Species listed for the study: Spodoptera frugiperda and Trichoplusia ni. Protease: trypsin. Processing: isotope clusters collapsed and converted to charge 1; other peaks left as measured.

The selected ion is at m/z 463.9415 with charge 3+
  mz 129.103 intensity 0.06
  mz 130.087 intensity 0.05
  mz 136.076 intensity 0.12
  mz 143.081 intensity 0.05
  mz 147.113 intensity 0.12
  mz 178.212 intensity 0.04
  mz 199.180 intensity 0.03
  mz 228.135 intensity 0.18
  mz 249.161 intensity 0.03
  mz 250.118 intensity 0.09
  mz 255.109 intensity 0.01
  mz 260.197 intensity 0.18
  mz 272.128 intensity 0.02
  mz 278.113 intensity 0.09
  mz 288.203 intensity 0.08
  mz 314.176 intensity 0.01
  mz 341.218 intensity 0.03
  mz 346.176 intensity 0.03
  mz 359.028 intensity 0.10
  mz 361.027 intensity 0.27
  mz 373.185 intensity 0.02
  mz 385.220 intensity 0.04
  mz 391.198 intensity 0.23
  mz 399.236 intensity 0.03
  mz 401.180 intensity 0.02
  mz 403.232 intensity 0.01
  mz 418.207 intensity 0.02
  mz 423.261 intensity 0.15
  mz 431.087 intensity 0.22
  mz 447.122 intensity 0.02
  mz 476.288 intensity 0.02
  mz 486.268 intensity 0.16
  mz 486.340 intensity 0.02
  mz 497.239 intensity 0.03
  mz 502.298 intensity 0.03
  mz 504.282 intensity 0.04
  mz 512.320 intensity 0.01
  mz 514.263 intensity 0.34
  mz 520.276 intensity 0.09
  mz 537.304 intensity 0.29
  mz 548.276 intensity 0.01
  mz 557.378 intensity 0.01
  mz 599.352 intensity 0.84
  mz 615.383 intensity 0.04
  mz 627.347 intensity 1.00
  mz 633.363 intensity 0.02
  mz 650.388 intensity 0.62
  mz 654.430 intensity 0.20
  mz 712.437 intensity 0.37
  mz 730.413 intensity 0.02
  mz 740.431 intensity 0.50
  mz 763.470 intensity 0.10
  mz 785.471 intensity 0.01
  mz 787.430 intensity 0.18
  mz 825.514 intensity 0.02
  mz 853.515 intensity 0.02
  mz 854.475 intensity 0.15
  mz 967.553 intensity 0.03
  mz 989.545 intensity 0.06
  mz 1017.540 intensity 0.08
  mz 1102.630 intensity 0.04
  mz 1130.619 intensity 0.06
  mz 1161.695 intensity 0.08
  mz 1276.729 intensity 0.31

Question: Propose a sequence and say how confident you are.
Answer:
- IDRELILNYLK	confident

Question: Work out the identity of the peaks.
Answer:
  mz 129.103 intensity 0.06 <y(1)-H2O>
  mz 130.087 intensity 0.05 <y(1)-NH3>
  mz 136.076 intensity 0.12 <imm. Y>
  mz 143.081 intensity 0.05 <unknown>
  mz 147.113 intensity 0.12 <y(1)>
  mz 178.212 intensity 0.04 <unknown>
  mz 199.180 intensity 0.03 <unknown>
  mz 228.135 intensity 0.18 <internal LN>
  mz 249.161 intensity 0.03 <unknown>
  mz 250.118 intensity 0.09 <internal NY-CO>
  mz 255.109 intensity 0.01 <unknown>
  mz 260.197 intensity 0.18 <y(2)>
  mz 272.128 intensity 0.02 <unknown>
  mz 278.113 intensity 0.09 <internal NY>
  mz 288.203 intensity 0.08 <unknown>
  mz 314.176 intensity 0.01 <b(5)^2>
  mz 341.218 intensity 0.03 <internal ILN>
  mz 346.176 intensity 0.03 <unknown>
  mz 359.028 intensity 0.10 <unknown>
  mz 361.027 intensity 0.27 <unknown>
  mz 373.185 intensity 0.02 <unknown>
  mz 385.220 intensity 0.04 <b(3)>
  mz 391.198 intensity 0.23 <internal LNY>
  mz 399.236 intensity 0.03 <internal REL>
  mz 401.180 intensity 0.02 <internal DRE>
  mz 403.232 intensity 0.01 <unknown>
  mz 418.207 intensity 0.02 <unknown>
  mz 423.261 intensity 0.15 <y(3)>
  mz 431.087 intensity 0.22 <unknown>
  mz 447.122 intensity 0.02 <unknown>
  mz 476.288 intensity 0.02 <unknown>
  mz 486.268 intensity 0.16 <a(4)>
  mz 486.340 intensity 0.02 <unknown>
  mz 497.239 intensity 0.03 <b(4)-NH3>
  mz 502.298 intensity 0.03 <unknown>
  mz 504.282 intensity 0.04 <internal ILNY>
  mz 512.320 intensity 0.01 <internal RELI>
  mz 514.263 intensity 0.34 <b(4)>
  mz 520.276 intensity 0.09 <y(4)-NH3>
  mz 537.304 intensity 0.29 <y(4)>
  mz 548.276 intensity 0.01 <unknown>
  mz 557.378 intensity 0.01 <unknown>
  mz 599.352 intensity 0.84 <a(5)>
  mz 615.383 intensity 0.04 <unknown>
  mz 627.347 intensity 1.00 <b(5)>
  mz 633.363 intensity 0.02 <y(5)-NH3>
  mz 650.388 intensity 0.62 <y(5)>
  mz 654.430 intensity 0.20 <unknown>
  mz 712.437 intensity 0.37 <a(6)>
  mz 730.413 intensity 0.02 <unknown>
  mz 740.431 intensity 0.50 <b(6)>
  mz 763.470 intensity 0.10 <y(6)>
  mz 785.471 intensity 0.01 <unknown>
  mz 787.430 intensity 0.18 <unknown>
  mz 825.514 intensity 0.02 <unknown>
  mz 853.515 intensity 0.02 <b(7)>
  mz 854.475 intensity 0.15 <unknown>
  mz 967.553 intensity 0.03 <b(8)>
  mz 989.545 intensity 0.06 <unknown>
  mz 1017.540 intensity 0.08 <unknown>
  mz 1102.630 intensity 0.04 <a(9)>
  mz 1130.619 intensity 0.06 <b(9)>
  mz 1161.695 intensity 0.08 <y(9)>
  mz 1276.729 intensity 0.31 <y(10)>

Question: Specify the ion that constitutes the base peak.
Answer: m/z 627.347 = b(5); the first 5 residues (IDREL), charge 1+.

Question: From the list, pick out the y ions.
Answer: y1, y2, y3, y4, y5, y6, y9 and y10.

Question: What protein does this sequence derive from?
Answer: Mitochondrial-processing peptidase subunit alpha (LOC113492601, A0A7E5VCE4, Trichoplusia ni), residues 241 to 251.

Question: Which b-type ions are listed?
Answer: b3, b4, b5, b6, b7, b8 and b9.